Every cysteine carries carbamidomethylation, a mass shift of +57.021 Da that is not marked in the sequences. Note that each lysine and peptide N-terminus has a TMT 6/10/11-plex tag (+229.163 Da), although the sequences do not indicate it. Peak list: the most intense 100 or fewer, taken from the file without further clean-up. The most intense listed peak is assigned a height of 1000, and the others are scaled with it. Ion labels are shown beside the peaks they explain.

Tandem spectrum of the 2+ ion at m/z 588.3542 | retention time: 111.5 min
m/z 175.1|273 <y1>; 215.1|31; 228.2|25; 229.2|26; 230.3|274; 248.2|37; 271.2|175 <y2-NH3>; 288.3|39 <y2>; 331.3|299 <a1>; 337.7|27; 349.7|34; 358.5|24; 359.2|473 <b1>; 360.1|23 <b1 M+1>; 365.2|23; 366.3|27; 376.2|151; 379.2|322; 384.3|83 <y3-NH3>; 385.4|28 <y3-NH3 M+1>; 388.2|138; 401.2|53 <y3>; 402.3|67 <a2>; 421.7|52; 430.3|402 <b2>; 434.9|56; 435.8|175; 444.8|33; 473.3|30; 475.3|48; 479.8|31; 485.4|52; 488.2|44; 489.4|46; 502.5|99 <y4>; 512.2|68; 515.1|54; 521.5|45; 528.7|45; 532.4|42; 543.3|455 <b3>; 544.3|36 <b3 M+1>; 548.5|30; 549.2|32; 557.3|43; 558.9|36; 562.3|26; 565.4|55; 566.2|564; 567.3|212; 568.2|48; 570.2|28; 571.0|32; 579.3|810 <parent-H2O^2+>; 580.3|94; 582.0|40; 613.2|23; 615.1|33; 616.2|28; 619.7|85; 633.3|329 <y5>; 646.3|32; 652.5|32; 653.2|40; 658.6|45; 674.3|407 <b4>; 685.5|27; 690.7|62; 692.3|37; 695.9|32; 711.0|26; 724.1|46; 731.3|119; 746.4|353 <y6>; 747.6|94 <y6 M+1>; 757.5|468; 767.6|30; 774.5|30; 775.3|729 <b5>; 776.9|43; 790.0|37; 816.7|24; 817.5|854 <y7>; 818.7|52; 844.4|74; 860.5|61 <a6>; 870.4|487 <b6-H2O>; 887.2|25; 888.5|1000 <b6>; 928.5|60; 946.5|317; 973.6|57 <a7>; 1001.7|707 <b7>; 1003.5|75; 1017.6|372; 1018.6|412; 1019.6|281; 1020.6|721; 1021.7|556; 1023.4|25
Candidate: EAIMTLLR (confidence 0.99)
Molecular formula: C49[13C]4H95N12[15N]O14S; Calculated mass: 1174.6947 Da; Precursor mass error: -0.7 ppm; Protein match: Actin-related protein 2/3 complex subunit 5 (PAPYR_9074, A0ABQ8UDB2); Protein positions: 24-31; Species: Paratrimastix pyriformis

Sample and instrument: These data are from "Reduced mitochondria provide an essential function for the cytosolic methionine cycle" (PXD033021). Biological source: Paratrimastix pyriformis. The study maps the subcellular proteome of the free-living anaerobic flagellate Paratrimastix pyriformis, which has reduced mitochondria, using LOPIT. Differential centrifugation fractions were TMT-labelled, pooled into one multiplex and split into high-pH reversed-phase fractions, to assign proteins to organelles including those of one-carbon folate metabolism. Proteins were proteolysed with trypsin. Setup: Orbitrap Fusion, CID. Fragment m/z values are accurate only to about 0.5.